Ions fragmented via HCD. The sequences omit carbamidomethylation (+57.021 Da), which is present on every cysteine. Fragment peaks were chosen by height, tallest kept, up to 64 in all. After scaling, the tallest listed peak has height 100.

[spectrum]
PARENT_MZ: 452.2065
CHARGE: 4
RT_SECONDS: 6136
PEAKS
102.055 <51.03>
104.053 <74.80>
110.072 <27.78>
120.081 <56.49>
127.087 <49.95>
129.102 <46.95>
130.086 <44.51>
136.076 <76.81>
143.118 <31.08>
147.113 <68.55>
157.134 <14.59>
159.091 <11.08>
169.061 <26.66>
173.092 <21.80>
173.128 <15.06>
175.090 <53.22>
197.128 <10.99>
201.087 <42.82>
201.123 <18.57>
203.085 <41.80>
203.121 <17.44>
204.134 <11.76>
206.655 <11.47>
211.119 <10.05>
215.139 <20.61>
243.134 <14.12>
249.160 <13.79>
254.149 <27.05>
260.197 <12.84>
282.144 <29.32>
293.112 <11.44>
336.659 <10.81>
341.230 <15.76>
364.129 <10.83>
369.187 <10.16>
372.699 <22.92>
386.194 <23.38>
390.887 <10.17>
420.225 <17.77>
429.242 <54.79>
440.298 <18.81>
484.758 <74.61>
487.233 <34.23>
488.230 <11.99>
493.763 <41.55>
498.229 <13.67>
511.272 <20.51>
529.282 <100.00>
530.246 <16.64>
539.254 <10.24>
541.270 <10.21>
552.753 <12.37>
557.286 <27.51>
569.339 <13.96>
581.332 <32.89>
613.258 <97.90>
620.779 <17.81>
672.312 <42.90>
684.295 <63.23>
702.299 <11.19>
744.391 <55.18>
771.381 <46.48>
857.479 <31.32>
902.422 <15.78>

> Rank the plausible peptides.
ETREDAMAMVDHCLK
ID confidence: almost certain, 99%
Not ruled out: none close

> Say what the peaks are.
613.258 is b5-H2O; 104.053 is Imm-M; 147.113 is y1; 684.295 is b6-H2O; 102.055 is a1; 129.102 is y1-H2O; 771.381 is y6; 130.086 is y1-NH3; 672.312 is y5; 487.233 is y8^2; 110.072 is Imm-H; 557.286 is y4; 386.194 is y6^2; 420.225 is y3; 902.422 is y7; 498.229 is b4-H2O; 260.197 is y2; 552.753 is y9^2; 702.299 is b6; 336.659 is y5^2; 369.187 is b3-H2O

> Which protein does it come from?
Matrin-3 (MATR3, P43243), residues 540 to 554.

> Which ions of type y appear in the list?
y1, y2, y3, y4, y5, y6, y7, y8 and y9.